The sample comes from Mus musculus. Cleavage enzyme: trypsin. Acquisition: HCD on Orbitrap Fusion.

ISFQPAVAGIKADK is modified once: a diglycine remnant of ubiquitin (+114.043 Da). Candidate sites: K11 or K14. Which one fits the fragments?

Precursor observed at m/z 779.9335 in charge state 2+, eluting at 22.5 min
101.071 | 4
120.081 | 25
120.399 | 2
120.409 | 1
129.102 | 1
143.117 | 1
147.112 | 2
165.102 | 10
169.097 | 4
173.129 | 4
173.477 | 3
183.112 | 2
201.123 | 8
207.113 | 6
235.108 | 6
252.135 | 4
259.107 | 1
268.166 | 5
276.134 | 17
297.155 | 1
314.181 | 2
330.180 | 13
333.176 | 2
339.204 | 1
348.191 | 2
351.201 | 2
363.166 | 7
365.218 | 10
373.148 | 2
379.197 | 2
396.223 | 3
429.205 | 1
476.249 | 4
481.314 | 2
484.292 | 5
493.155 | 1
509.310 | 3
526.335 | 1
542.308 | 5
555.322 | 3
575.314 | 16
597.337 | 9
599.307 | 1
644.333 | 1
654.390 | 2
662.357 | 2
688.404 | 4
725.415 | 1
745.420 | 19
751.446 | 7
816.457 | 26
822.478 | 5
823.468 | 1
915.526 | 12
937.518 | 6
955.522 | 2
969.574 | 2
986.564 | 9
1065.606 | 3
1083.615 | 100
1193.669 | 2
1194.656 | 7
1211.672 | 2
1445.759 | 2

K11 fits y1 at 147.112 and y3 at 333.176; the alternative, K14, fails to. Answer: K11 (ISFQPAVAGIK[+114.0429]ADK).

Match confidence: high, 99%
What each peak is: 101.071: immonium Q; 120.081: immonium F; 129.102: y1-H2O; 147.112: y1; 169.097: internal PA; 173.129: a2; 183.112: b2-H2O; 201.123: b2; 207.113: internal SF-CO; 235.108: internal SF; 268.166: internal PAV; 276.134: internal FQ; 297.155: internal QPA; 314.181: internal K[+114.0429]A; 330.180: b3-H2O; 333.176: y3; 339.204: internal PAVA; 348.191: b3; 363.166: internal SFQ; 396.223: internal QPAV; 429.205: internal K[+114.0429]AD; 476.249: b4; 509.310: internal PAVAGI; 542.308: y10++; 575.314: y4; 597.337: y11-H2O++; 644.333: b6; 688.404: y5; 745.420: y6; 816.457: y7; 915.526: y8; 986.564: y9; 1065.606: y10-H2O; 1083.615: y10; 1193.669: y11-H2O; 1194.656: y11-NH3; 1211.672: y11; 1445.759: y13